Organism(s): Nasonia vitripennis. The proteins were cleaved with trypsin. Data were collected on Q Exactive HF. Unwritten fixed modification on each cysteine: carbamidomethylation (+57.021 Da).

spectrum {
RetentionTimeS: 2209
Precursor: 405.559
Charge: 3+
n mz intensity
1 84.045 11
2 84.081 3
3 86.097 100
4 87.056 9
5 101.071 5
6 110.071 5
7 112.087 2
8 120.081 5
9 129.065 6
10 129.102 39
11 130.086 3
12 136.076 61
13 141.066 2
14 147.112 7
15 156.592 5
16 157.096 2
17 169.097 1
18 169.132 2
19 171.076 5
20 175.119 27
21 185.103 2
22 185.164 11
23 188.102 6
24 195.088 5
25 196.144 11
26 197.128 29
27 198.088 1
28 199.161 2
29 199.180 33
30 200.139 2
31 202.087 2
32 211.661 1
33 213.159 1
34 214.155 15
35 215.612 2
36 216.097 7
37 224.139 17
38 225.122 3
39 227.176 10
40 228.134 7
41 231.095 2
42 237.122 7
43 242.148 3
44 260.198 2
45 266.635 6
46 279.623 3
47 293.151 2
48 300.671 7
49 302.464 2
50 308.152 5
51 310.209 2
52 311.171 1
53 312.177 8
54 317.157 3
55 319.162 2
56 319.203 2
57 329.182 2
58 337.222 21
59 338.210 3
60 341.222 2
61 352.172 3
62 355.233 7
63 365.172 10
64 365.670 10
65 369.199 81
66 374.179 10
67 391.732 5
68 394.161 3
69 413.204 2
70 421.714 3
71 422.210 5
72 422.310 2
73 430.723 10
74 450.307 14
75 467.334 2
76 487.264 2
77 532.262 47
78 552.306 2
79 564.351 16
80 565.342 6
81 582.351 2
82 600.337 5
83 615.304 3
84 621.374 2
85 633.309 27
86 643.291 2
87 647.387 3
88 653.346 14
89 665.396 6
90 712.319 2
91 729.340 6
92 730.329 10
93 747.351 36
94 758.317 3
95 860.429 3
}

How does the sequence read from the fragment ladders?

A neutral mass of 1213.655 Da follows from the precursor at m/z 405.559 with charge 3+.

y series, reading in from the C-terminus, initial value water plus a proton (19.018):
y1 175.119: +156.101 = R
y2 312.177: +137.058 = H
y3 369.199: +57.022 = G
y4 532.262: +163.063 = Y
y5 633.309: +101.047 = T
y6 747.351: +114.042 = N
y7 860.429: +113.078 = L/I
MH+ exceeds the last y ion by 354.23, corresponding to residues left unassigned

Stepping through the b ions from the N-terminus, beginning from a proton (1.007):
b2 242.148: +241.141 = a gap that could be L/I + Q
b3 355.233: +113.085 = L/I

The steps fix (241.141 Da)LLNTYGHR, where a mass stands for residues that they leave open. Mass does not tell L from I, so L stands for either.

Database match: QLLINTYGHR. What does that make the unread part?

241.141: QL, 241.143 by calculation
Its calculated mass is 1213.657 Da, and the precursor gives 1213.655.

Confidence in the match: 0.99
Identified fragments:
  84.045 immonium Q-17
  86.097 immonium L/I
  87.056 immonium N
  101.071 a(1)
  110.071 immonium H
  112.087 immonium R-17
  136.076 immonium Y
  156.592 y(2)(2+)
  175.119 y(1)
  185.103 y(3)(2+)
  188.102 internal NT-28
  195.088 internal GH
  198.088 internal NT-18
  199.180 internal LL-28
  200.139 internal IN-28
  214.155 a(2)
  216.097 internal NT
  224.139 b(2)-18
  225.122 b(2)-17
  227.176 internal LL
  228.134 internal IN
  242.148 b(2)
  266.635 y(4)(2+)
  308.152 y(5)-18(2+)
  311.171 internal INT-18
  312.177 y(2)
  317.157 y(5)(2+)
  329.182 internal INT
  337.222 b(3)-18
  338.210 b(3)-17
  352.172 y(3)-17
  355.233 b(3)
  365.172 y(6)-18(2+)
  365.670 y(6)-17(2+)
  369.199 y(3)
  374.179 y(6)(2+)
  421.714 y(7)-18(2+)
  422.210 y(7)-17(2+)
  430.723 y(7)(2+)
  450.307 b(4)-18
  487.264 y(8)(2+)
  532.262 y(4)
  564.351 b(5)-18
  615.304 y(5)-18
  633.309 y(5)
  665.396 b(6)-18
  729.340 y(6)-18
  730.329 y(6)-17
  747.351 y(6)
  860.429 y(7)